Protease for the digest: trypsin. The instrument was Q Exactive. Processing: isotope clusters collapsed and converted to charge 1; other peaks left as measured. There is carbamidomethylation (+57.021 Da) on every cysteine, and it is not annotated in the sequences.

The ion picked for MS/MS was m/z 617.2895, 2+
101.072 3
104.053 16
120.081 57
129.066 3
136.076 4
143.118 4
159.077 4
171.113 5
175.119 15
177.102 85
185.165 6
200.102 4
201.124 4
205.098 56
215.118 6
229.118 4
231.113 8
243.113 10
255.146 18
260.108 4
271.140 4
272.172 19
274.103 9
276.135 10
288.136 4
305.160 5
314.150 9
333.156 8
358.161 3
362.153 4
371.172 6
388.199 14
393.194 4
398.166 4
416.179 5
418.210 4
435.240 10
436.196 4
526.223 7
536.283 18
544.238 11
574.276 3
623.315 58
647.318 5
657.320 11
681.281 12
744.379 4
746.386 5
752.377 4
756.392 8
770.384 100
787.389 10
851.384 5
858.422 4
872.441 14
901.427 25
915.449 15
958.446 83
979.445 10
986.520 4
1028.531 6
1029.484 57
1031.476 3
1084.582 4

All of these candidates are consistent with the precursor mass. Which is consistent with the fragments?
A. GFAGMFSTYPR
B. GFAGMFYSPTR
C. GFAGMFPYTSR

Choice A (GFAGMFSTYPR).

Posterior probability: 0.99
Ion assignments:
mz,ion
175.119,y1
272.172,y2
435.240,y3
536.283,y4
623.315,y5
770.384,y6
901.427,y7
958.446,y8
1029.484,y9
205.098,b2
276.135,b3
333.156,b4
255.146,y2-NH3
418.210,y3-NH3
752.377,y6-H2O
177.102,a2
305.160,a4
101.072,int AG-CO
129.066,int AG
260.108,int AGM
104.053,Imm-M
120.081,Imm-F
136.076,Imm-Y